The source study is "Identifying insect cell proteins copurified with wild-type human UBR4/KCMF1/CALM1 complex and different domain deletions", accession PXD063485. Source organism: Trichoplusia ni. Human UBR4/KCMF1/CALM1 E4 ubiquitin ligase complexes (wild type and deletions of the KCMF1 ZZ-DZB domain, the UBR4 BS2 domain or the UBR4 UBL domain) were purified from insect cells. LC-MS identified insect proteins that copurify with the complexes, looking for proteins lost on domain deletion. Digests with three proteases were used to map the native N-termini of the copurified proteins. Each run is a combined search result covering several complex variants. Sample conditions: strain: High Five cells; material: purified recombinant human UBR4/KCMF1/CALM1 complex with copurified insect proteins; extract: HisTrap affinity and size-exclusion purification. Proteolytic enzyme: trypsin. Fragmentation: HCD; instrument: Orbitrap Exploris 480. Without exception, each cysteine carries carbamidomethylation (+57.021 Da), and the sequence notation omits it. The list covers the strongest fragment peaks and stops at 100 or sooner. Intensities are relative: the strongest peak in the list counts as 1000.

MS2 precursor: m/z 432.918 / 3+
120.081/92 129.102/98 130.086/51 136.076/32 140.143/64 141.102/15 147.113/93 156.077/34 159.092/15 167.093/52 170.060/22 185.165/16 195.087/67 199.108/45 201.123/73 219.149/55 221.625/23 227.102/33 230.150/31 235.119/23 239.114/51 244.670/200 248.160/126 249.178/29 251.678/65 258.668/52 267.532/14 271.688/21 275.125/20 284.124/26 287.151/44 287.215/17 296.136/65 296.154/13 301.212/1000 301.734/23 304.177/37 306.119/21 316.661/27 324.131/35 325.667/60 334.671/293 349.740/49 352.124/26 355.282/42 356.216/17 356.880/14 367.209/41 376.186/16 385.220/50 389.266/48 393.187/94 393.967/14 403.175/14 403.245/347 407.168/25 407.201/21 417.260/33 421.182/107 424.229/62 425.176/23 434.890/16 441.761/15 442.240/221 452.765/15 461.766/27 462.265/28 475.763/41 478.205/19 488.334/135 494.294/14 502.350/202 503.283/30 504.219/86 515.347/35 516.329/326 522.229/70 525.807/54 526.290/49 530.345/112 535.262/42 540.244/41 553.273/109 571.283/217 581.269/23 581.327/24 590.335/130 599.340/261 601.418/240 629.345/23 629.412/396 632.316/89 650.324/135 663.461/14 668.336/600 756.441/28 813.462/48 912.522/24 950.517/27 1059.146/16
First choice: VFRLLPEGHTK (firm, 99%)
Modified residues: none
Formula: C60H97N17O15
Calculated monoisotopic mass: 1295.7350 Da
Backbone bonds with an ion: 10 of 10
Precursor neutral mass: 1295.732 Da
Residues the ladder does not order: none
Annotation: 668.34 = y6, 629.41 = b5, 403.25 = b3, 516.33 = b4, 334.67 = y6(2+), 599.34 = y10(2+), 601.42 = a5, 442.24 = y4, 571.28 = y5, 650.32 = y6-H2O, 488.33 = a4, 590.34 = y10-H2O(2+), 248.16 = y2, 530.35 = int(FRLL), 553.27 = y5-H2O, 421.18 = int(PEGH), 129.10 = y1-H2O, 147.11 = y1, 120.08 = imm F, 522.23 = int(PEGHT), 195.09 = int(GH), 296.14 = int(GHT), 424.23 = y4-H2O, 325.67 = y6-H2O(2+), 219.15 = a2, 525.81 = y9(2+), 258.67 = b4(2+), 167.09 = int(GH-CO), 239.11 = int(HT), 130.09 = y1-NH3, 385.22 = y3, 199.11 = int(PE-CO), 367.21 = y3-H2O, 304.18 = int(FR), 324.13 = int(EGH), 417.26 = int(FRL), 227.10 = int(PE), 230.15 = y2-H2O, 284.12 = int(PEG), 912.52 = b8, 425.18 = int(EGHT), 221.63 = y4(2+), 306.12 = int(EGH-H2O)